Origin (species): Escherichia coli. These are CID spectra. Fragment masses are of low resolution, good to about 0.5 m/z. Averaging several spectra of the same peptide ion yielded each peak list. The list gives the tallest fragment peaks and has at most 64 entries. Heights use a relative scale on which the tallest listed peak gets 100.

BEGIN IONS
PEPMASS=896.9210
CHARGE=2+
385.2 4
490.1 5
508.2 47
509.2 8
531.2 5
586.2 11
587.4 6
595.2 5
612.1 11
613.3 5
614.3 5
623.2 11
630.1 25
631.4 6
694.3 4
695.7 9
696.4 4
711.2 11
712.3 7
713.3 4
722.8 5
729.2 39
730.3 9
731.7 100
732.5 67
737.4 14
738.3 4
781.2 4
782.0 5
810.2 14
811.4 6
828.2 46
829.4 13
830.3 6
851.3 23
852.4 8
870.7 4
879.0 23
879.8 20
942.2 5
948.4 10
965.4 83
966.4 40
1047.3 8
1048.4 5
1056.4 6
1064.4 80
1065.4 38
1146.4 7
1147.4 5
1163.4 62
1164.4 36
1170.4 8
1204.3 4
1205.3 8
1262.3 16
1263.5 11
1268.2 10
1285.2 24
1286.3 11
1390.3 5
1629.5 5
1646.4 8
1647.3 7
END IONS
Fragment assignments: {"b4-H2O+": 385.2, "y4-H2O+": 490.1, "y4+": 508.2, "y4+ M+1": 509.2, "b5+": 531.2, "b6-H2O+": 612.1, "y5+": 623.2, "b6+": 630.1, "y12++": 695.7, "b7-H2O+": 711.2, "b7+": 729.2, "b7+ M+1": 730.3, "y13++": 731.7, "y6+": 737.4, "y6+ M+1": 738.3, "y14++": 782.0, "b8-H2O+": 810.2, "b8+": 828.2, "y7+": 851.3, "y7+ M+1": 852.4, "b9+": 942.2, "y8-NH3+": 948.4, "y8+": 965.4, "y8+ M+1": 966.4, "y9-NH3+": 1047.3, "y9-NH3+ M+1": 1048.4, "b10+": 1056.4, "y9+": 1064.4, "y9+ M+1": 1065.4, "y10-NH3+": 1146.4, "y10-NH3+ M+1": 1147.4, "y10+": 1163.4, "y10+ M+1": 1164.4, "b11+": 1170.4, "y11+": 1262.3, "y11+ M+1": 1263.5, "b15-NH3+": 1629.5, "b15+": 1646.4, "b15+ M+1": 1647.3}
Peptide call: DDTAQVVVNNNDPTYK (confidence 99%)
Mods: none; Chemical formula: C75H117N21O30; Monoisotopic mass: 1791.8275 Da; Share of listed intensity explained: 76%; Order taken from the database: P13-Y15